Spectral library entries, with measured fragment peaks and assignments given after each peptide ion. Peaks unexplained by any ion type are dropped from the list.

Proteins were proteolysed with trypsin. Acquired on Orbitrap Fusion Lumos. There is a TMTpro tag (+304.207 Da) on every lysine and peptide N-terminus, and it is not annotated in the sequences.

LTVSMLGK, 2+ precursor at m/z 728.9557
418.298 [1.000] [b(1)]
451.319 [0.900] [y(1)]
839.496 [0.863] [y(5)]
508.341 [0.833] [y(2)]
519.346 [0.700] [b(2)]
305.214 [0.641] [intact tag]
949.572 [0.609] [b(6)]
705.445 [0.604] [b(4)]
836.486 [0.604] [b(5)]
1039.613 [0.568] [y(7)]
618.414 [0.490] [b(3)]
621.425 [0.457] [y(3)]
390.304 [0.391] [a(1)]
752.464 [0.330] [y(4)]
938.571 [0.247] [y(6)]
818.474 [0.233] [b(5)-H2O]
1006.598 [0.218] [b(7)]
600.405 [0.176] [b(3)-H2O]
590.420 [0.160] [a(3)]
719.949 [0.155] [precursor-H2O^2]
501.335 [0.152] [b(2)-H2O]
687.436 [0.111] [b(4)-H2O]
Confidence: 99%

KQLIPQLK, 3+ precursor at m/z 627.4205
305.214 [1.000] [intact tag]
451.320 [0.837] [y(1)]
789.513 [0.409] [y(4)]
489.833 [0.340] [b(3)^2]
546.374 [0.249] [b(4)^2]
433.290 [0.101] [b(2)^2]
564.406 [0.099] [y(2)]
978.663 [0.086] [b(3)]
Confidence: 95%

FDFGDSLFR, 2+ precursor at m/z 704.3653
522.302 [1.000] [y(4)]
841.421 [0.386] [y(7)]
175.119 [0.361] [y(1)]
452.283 [0.314] [b(1)]
567.313 [0.232] [b(2)]
973.456 [0.200] [b(6)]
956.455 [0.173] [y(8)]
305.215 [0.149] [intact tag]
424.290 [0.136] [a(1)]
Confidence: 99%